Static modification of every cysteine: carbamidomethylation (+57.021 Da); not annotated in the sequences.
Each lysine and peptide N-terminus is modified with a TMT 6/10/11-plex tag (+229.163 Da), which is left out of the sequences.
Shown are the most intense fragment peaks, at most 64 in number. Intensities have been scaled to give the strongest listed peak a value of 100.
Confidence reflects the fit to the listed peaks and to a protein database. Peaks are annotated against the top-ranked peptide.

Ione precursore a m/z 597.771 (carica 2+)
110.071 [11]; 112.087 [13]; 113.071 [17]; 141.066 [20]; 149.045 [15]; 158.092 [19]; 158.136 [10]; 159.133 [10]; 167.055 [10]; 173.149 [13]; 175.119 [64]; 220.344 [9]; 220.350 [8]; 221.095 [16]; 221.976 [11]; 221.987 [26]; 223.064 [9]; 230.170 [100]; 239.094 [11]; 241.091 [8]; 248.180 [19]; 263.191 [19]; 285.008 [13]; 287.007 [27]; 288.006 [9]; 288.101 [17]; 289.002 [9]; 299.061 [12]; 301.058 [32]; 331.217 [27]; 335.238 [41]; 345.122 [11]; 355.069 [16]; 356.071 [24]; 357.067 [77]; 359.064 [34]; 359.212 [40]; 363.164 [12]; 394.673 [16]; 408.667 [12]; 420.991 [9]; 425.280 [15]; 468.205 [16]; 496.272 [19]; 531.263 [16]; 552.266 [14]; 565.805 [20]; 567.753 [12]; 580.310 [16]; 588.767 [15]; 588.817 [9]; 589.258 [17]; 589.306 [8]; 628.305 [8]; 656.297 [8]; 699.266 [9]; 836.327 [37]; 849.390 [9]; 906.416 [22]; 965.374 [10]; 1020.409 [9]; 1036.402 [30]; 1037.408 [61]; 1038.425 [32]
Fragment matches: 230.170 (whole tag); 175.119 (y1); 359.212 (b1); 836.327 (y6); 331.217 (a1); 158.092 (y1-NH3); 496.272 (b2); 589.258 (prec-NH3 2+); 588.767 (prec-H2O 2+); 112.087 (R-NH3 immonium); 408.667 (b4 2+); 110.071 (H immonium); 699.266 (y5); 1020.409 (b6); 628.305 (a3); 656.297 (b3)
Sequence: EHCCFGR, 95%
Mods: only the fixed ones | Explained intensity: 32% | Bonds covered: 5 of 6 | Protein match: Maltokinase (treS, A0A6P1ZFK0) | Position in protein: 466-472 | Precursor neutral mass: 1193.527 Da | Residues the ladder does not order: F5-G6

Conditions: Organism: Oceanidesulfovibrio marinus. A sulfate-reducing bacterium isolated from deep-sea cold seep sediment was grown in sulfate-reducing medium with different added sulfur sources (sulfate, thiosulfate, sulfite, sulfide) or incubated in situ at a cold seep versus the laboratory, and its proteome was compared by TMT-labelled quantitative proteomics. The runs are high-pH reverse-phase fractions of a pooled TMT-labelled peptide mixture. Experimental condition: run type: fraction series; strain: CS1; material: cells. Cleaved with trypsin. Mass spectrometer: Q Exactive Plus. Fragmentation method: HCD.